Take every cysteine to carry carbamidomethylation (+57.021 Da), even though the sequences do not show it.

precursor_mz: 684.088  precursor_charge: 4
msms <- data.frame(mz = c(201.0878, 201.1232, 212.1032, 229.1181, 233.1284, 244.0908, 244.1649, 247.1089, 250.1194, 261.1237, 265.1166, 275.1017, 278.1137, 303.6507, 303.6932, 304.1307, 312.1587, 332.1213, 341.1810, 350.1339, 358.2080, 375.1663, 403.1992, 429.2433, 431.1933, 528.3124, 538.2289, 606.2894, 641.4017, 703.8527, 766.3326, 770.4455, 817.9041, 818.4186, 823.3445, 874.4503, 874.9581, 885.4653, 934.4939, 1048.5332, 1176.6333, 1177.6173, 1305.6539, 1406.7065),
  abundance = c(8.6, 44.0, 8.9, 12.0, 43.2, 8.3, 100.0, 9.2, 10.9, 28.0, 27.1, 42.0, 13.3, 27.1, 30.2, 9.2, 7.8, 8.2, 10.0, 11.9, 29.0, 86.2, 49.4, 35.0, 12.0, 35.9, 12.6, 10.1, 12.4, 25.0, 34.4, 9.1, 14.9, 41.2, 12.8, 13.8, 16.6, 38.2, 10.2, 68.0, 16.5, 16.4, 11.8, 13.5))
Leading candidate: EYGVPYNYLDITEKYDELVANPK
Conf.: almost certain, 99%
PTMs: none
Molecular formula: C126H185N27O41
Backbone bonds with an ion: 14 of 22
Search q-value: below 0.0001
Protein match: Ribonucleoside-diphosphate reductase (SMU_668c, Q8DV42)
Stretches of unproven order: E1-G3, V4-Y8, D10-I11, P22-K23
Interpreted peaks:
244.1649,y2
358.2080,y3
429.2433,y4
528.3124,y5
641.4017,y6
770.4455,y7
885.4653,y8
1048.5332,y9
1176.6333,y10
1305.6539,y11
1406.7065,y12
703.8527,y12^2
817.9041,y14^2
874.4503,y15^2
350.1339,b3
341.1810,y3-NH3
275.1017,b2-H2O
332.1213,b3-H2O
431.1933,b4-H2O
265.1166,a2
201.1232,internal LD-CO
212.1032,internal NP
229.1181,internal LD
233.1284,internal PY-CO
250.1194,internal YN-CO
261.1237,internal PY
278.1137,internal YN
375.1663,internal PYN
538.2289,internal PYNY
874.9581,y15^2+i

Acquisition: In terms of species, the sample is from Streptococcus mutans serotype C. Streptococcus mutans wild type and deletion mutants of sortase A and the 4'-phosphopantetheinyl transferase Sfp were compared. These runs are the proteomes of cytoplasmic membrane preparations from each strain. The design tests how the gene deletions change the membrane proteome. Recorded for this sample: material: cytoplasmic membrane; medium: Terleckyj defined medium; genotype: wild type. Enzyme used for proteolysis: trypsin. Instrument of acquisition: Q Exactive HF.